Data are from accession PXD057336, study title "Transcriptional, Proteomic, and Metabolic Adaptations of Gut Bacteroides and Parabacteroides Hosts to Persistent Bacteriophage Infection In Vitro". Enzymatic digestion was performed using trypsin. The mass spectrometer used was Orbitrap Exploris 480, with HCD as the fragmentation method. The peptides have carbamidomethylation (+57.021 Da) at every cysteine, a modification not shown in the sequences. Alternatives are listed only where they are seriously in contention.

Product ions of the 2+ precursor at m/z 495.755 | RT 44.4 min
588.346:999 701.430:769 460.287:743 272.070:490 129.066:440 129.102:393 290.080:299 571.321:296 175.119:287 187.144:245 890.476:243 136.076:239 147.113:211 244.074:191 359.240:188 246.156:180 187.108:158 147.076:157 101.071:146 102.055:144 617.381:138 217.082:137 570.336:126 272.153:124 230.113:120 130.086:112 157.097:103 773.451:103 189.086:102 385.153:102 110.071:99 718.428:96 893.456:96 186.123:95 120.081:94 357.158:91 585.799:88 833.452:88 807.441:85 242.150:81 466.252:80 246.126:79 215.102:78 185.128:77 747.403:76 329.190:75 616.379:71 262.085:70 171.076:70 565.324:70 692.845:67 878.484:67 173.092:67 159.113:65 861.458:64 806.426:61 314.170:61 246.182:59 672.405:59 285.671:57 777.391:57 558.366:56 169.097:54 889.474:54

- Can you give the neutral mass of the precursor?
  (m/z − 1.00728) × 2 = 989.495 Da.

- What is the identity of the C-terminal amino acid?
  Arginine (R).

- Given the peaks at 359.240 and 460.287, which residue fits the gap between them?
  They sit 101.047 apart, and that matches threonine (T) (residue mass 101.048).

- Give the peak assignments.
  y1+ +R 175.12, y2+ +A 246.16, y3+ +L 359.24, y4+ +T 460.29, y5+ +Q 588.35, y6+ +I 701.43, y7+ +C 861.46, b2+ +EC 290.08, y5-H2O+ 570.34, y5-NH3+ 571.32, y5-H2O++ 285.67, b2-H2O+ 272.07, b3-H2O+ 385.15, a1+ 102.06, a2+ 262.09, internal LA 185.13, internal QT 230.11, internal IQ 242.15, Q immonium 101.07

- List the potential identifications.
  ECIQTLAR
Estimated probability: 0.99
Competing matches: none in contention

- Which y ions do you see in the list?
  y1, y2, y3, y4, y5, y6 and y7.

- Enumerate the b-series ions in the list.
  b2.